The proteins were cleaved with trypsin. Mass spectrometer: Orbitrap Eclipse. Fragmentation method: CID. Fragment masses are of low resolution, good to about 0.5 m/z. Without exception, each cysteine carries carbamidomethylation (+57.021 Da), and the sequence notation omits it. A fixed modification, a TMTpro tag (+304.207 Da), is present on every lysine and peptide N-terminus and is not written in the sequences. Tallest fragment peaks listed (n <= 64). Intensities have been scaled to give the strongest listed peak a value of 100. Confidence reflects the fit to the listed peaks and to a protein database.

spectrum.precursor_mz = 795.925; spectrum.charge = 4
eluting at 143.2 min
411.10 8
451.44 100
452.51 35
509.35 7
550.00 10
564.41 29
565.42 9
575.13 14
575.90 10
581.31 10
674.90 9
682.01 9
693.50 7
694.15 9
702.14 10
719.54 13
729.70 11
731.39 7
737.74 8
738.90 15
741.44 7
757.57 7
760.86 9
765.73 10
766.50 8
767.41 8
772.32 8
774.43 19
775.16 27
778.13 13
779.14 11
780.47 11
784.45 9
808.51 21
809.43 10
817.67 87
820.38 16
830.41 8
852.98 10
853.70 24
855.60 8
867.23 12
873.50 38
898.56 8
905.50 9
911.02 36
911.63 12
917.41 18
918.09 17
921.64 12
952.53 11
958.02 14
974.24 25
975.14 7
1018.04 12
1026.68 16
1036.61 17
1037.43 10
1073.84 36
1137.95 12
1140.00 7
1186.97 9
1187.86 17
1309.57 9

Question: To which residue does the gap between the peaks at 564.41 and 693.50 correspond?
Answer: A gap of 129.09 fits glutamate (E), residue mass 129.04.

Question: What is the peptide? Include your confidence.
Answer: LDGETTDLQDQIAELQAQVDELK (almost certain)

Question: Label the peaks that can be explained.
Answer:
y1: 451.44
y1 iso1: 452.51
y2: 564.41
y2 iso1: 565.42
y3: 693.50
b4: 719.54
b11^2: 760.86
y11^2: 774.43
y4: 808.51
y4 iso1: 809.43
b12^2: 817.67
b5: 820.38
b13^2: 852.98
b14^2: 917.41
b6: 921.64
y14^2: 952.53
b15^2: 974.24
b7: 1036.61
b7 iso1: 1037.43
b17^2: 1073.84
b18^2: 1137.95
b21^2: 1309.57

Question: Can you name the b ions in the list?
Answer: b4, b5, b6, b7, b11, b12, b13, b14, b15, b17, b18 and b21.

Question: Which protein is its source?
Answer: Myosin-10 (Myh10, Q61879), residues 1060 to 1082.